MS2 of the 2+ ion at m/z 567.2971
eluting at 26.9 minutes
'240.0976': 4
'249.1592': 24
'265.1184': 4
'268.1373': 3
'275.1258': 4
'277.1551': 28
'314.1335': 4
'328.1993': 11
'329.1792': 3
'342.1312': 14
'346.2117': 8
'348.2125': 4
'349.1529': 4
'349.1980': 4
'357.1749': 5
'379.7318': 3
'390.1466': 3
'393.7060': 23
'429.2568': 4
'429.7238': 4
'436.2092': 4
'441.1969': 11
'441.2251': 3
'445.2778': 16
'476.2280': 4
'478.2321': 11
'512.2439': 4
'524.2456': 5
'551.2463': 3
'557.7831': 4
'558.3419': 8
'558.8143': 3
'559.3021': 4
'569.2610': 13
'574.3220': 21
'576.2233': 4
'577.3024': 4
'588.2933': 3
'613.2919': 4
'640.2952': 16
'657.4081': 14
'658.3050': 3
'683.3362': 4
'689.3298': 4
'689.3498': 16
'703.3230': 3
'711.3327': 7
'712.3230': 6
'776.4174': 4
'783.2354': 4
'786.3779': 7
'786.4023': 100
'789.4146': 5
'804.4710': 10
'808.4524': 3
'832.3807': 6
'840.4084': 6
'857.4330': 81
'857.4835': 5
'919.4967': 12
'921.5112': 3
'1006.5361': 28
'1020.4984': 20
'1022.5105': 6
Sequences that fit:
#1 IYAPDEVQAK: 99%
Precursor mass error: +2.8 ppm | Share of listed intensity explained: 62% | Backbone bonds with an ion: 7 of 9 | Neutral mass: 1132.580 Da | Termini: one end was not made by the enzyme
Peak assignments: a2 = 249.1592, b2 = 277.1551, y3-H2O = 328.1993, y3-NH3 = 329.1792, int(PDE) = 342.1312, y3 = 346.2117, y7(2+) = 393.7060, int(PDEV) = 441.1969, y4 = 445.2778, int(PDEVQ) = 569.2610, y5 = 574.3220, int(PDEVQA) = 640.2952, y6 = 689.3498, y7 = 786.4023, y8-NH3 = 840.4084, y8 = 857.4330, y9 = 1020.4984

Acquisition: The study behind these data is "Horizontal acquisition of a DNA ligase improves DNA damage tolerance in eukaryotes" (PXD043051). Sample: Adineta vaga. Experimental condition: material: whole animal soluble protein extract. The digest was prepared with trypsin. Acquired on timsTOF Pro.